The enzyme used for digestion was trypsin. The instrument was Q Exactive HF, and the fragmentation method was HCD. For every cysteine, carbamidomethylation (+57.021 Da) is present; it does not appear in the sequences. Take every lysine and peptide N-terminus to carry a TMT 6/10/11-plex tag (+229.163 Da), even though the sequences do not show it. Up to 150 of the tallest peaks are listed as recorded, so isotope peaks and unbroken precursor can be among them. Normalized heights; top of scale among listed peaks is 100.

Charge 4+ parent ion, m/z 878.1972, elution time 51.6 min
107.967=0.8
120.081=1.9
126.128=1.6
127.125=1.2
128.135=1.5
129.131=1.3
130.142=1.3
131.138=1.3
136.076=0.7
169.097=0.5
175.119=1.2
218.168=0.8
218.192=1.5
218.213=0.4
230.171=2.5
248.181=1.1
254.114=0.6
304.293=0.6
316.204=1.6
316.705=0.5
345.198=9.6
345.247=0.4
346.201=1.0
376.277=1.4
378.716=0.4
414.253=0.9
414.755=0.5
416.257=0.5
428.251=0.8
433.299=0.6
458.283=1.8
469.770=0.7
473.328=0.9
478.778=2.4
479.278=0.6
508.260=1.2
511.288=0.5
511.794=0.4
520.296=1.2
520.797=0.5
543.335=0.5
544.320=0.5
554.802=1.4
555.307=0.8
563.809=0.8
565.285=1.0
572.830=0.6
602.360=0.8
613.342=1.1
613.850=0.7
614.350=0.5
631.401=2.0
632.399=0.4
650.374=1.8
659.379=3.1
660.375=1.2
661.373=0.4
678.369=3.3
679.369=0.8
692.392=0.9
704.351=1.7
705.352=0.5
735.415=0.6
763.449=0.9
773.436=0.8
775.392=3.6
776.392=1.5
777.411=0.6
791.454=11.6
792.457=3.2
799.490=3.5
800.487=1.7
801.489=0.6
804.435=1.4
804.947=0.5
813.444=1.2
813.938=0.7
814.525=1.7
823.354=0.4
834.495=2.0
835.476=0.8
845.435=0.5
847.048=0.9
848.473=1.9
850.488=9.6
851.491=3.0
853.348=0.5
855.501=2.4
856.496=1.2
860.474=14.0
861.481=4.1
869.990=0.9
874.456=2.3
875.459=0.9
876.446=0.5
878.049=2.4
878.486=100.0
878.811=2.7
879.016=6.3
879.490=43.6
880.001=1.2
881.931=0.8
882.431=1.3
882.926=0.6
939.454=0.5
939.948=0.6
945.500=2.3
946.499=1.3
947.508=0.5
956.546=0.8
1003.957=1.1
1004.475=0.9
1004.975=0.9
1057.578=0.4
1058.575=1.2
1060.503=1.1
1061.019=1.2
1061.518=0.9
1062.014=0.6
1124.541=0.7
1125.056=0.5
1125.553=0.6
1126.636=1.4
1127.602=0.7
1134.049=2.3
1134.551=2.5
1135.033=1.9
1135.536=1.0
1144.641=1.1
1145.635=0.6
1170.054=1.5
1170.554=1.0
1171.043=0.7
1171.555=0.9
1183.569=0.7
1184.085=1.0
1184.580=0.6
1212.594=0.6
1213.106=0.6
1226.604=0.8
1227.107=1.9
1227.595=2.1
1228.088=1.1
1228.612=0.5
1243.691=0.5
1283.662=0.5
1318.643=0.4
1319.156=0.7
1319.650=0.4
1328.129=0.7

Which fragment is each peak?
120.081 Imm-F, 126.128 tag reporter, 127.125 tag reporter, 128.135 tag reporter, 129.131 tag reporter, 130.142 tag reporter, 131.138 tag reporter, 175.119 y1, 230.171 whole tag, 416.257 y3, 544.320 y4, 602.360 b3, 659.379 b4, 704.351 y5, 705.352 y5 iso1, 775.392 y6, 776.392 y6 iso1, 855.501 b6, 874.456 y7, 875.459 y7 iso1, 881.931 y14²⁺, 882.431 y14²⁺ iso1, 882.926 y14²⁺ iso2, 939.454 y15²⁺, 939.948 y15²⁺ iso1, 945.500 y8, 946.499 y8 iso1, 947.508 y8 iso2, 956.546 b7, 1003.957 y16²⁺, 1057.578 b8, 1058.575 y9, 1060.503 y17²⁺, 1126.636 b9-H2O, 1134.049 y18²⁺, 1134.551 y18²⁺ iso1, 1144.641 b9, 1145.635 b9 iso1, 1170.054 b18²⁺, 1170.554 b18²⁺ iso1, 1183.569 y19²⁺, 1226.604 b19²⁺, 1227.107 y20²⁺, 1243.691 b10, 1318.643 b21²⁺, 1319.156 b21²⁺ iso1, 1319.650 b21²⁺ iso2, 1328.129 y22²⁺

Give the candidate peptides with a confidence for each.
1) VLCGPVTTSVFLEDCRDCILAVACQQLR: confident

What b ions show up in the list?
b3, b4, b6, b7, b8, b9, b10, b18, b19 and b21.